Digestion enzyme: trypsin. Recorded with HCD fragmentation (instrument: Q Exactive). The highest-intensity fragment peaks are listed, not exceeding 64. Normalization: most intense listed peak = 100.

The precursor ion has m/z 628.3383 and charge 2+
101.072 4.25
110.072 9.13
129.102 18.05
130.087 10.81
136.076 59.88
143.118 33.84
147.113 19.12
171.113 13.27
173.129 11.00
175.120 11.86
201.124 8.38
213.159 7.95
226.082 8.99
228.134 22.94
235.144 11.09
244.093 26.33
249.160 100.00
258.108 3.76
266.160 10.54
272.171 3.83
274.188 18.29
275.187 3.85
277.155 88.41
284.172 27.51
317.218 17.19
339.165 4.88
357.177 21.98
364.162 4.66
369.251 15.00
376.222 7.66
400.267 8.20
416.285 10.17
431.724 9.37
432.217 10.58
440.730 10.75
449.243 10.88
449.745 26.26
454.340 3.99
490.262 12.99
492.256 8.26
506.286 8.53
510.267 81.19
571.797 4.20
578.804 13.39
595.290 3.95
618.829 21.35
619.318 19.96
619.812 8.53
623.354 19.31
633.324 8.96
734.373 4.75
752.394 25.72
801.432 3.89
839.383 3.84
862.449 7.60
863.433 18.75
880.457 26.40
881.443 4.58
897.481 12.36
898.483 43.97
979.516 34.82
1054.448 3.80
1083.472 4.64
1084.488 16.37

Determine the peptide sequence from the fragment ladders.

Neutral precursor mass: 1254.662 Da, from m/z 628.3383 at charge 2+.

y ladder, starting at 19.018 for water plus a proton, read from the C-terminus:
y1 147.113: +128.095 = K
y2 284.172: +137.059 = H
y4 510.267: +226.095 = maybe E + P; order not shown
y5 623.354: +113.087 = L/I
y6 752.394: +129.040 = E
y7 880.457: +128.063 = Q
y8 979.516: +99.059 = V
Intact peptide (MH+) less the final y ion: 276.15 = maybe L/I + Y; order not shown

We read the b series from the N-terminus, starting from a proton (1.007):
b2 277.155: +276.148 = maybe L/I + Y; order not shown
b3 376.222: +99.067 = V
b5 633.324: +257.102 = maybe A + W, or C(+57.02) + P, or E + Q; order not shown

These singly charged ions give only part of the sequence: (276.148 Da)VQEL(226.095 Da)HK. I and L are not distinguished.

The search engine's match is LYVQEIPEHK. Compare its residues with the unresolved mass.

- LY: calculated 276.147, observed 276.148
- PE: calculated 226.095, observed 226.095
Whole peptide: calculated 1254.661 Da, measured 1254.662.

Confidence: 0.99
Interpreted peaks: 101.072 -> immonium Q, 110.072 -> immonium H, 129.102 -> y1-H2O, 130.087 -> y1-NH3, 136.076 -> immonium Y, 147.113 -> y1, 228.134 -> int VQ, 249.160 -> a2, 258.108 -> int QE, 266.160 -> y2-H2O, 277.155 -> b2, 284.172 -> y2, 339.165 -> int VQE-H2O, 357.177 -> int VQE, 364.162 -> int PEH, 376.222 -> b3, 431.724 -> y7-H2O++, 432.217 -> y7-NH3++, 440.730 -> y7++, 490.262 -> y8++, 492.256 -> y4-H2O, 510.267 -> y4, 571.797 -> y9++, 623.354 -> y5, 633.324 -> b5, 752.394 -> y6, 862.449 -> y7-H2O, 863.433 -> y7-NH3, 880.457 -> y7, 979.516 -> y8